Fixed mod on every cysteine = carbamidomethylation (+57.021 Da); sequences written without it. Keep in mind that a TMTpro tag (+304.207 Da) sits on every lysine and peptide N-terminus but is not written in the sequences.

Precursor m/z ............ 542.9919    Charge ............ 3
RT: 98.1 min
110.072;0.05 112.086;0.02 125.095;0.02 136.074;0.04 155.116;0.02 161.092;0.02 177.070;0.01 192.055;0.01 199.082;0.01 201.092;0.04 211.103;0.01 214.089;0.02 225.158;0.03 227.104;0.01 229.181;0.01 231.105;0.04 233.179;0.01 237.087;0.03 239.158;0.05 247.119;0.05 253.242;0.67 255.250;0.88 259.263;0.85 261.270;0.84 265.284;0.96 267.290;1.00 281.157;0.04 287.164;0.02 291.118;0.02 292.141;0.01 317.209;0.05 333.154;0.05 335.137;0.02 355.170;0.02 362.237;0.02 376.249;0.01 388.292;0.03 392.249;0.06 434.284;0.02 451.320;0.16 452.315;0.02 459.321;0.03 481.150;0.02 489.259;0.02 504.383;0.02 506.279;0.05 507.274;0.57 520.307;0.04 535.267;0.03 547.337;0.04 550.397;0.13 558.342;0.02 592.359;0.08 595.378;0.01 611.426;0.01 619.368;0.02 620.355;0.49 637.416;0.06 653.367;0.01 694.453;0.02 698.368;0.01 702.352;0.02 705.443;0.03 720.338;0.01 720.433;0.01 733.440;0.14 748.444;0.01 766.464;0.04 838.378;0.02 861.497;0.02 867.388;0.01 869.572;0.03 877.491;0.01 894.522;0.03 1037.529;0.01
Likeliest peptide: SDILQESVK
Confidence in the match: 0.99
PTMs: only the fixed ones | Formula: C59[13C]14H125N13[15N]4O23 | Calculated mass: 1625.9485 Da | Precursor error: +3.3 ppm | Share of listed intensity explained: 22% | Cleavages seen: 8 of 8 | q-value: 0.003 | Order not fixed by the main ion series: none
Matched peaks: 392.25 -> b_1; 451.32 -> y_1; 489.26 -> b_2-H2O; 507.27 -> b_2; 550.40 -> y_2; 592.36 -> a_3; 620.36 -> b_3; 637.42 -> y_3; 705.44 -> a_4; 733.44 -> b_4; 748.44 -> y_4-H2O; 766.46 -> y_4; 861.50 -> b_5; 877.49 -> y_5-NH3; 894.52 -> y_5

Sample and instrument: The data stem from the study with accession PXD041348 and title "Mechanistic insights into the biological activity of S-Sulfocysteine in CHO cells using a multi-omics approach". Sample origin: Cricetulus griseus. Cleavage enzyme: trypsin. What were the spectra measured on? timsTOF Pro.